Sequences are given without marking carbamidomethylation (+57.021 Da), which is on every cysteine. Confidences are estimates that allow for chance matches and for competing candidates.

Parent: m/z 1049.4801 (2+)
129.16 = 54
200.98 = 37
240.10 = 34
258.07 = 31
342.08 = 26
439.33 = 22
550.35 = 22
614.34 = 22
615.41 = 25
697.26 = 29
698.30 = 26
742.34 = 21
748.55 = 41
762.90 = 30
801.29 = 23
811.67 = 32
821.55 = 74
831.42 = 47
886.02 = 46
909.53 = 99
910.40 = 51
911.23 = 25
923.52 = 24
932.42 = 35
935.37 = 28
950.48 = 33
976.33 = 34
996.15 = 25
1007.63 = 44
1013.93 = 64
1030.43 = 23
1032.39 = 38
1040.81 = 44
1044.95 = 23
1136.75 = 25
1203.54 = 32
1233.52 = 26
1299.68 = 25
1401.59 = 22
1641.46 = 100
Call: AEEKPEDKEMTLEEYEK
Confidence: 0.90
Elemental formula: C89H140N20O36S
Theoretical neutral mass: 2096.9460 Da
Share of listed intensity explained: 24%
Backbone bonds with an ion: 6 of 16
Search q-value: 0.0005
Ions assigned:
129.16,y1-H2O
200.98,b2
439.33,y3
550.35,y4-H2O
697.26,y5
976.33,b16 2+
1013.93,y16 2+
1040.81,parent-H2O 2+
1299.68,y10
1401.59,b12

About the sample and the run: Organism(s): Arabidopsis thaliana. Recorded for this sample: treatment: CLE45 peptide; material: roots; dose: 20 nM; time: 3 h treatment; extract: anti-GFP immunoprecipitate, gel lane 15-250 kDa. Proteolytic enzyme: trypsin. The measurements were made on Orbitrap Fusion. The fragment scans are low resolution (about ±0.5 m/z).